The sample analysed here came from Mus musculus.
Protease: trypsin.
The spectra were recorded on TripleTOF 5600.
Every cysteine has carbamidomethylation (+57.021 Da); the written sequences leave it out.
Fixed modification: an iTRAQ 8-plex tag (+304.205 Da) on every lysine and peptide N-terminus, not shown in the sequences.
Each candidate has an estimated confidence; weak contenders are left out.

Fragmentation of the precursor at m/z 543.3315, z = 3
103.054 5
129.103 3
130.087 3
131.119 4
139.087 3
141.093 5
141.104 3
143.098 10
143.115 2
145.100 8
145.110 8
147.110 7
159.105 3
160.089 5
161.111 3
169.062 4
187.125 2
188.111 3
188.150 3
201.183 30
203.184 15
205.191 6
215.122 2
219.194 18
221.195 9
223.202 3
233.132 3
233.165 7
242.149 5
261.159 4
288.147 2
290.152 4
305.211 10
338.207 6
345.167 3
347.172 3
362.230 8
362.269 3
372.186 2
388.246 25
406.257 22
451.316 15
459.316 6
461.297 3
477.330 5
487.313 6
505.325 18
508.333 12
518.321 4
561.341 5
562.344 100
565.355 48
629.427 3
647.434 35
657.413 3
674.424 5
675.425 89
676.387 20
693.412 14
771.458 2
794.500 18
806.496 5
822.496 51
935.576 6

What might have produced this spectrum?
TVGLFLQGGK, probability 99%

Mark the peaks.
242.149 → int LQ
261.159 → int LF
305.211 → intact tag
406.257 → b1
451.316 → y1
477.330 → a2
487.313 → b2-H2O
505.325 → b2
508.333 → y2
562.344 → b3
565.355 → y3
647.434 → a4
657.413 → b4-H2O
675.425 → b4
676.387 → y4-NH3
693.412 → y4
794.500 → a5
806.496 → y5
822.496 → b5
935.576 → b6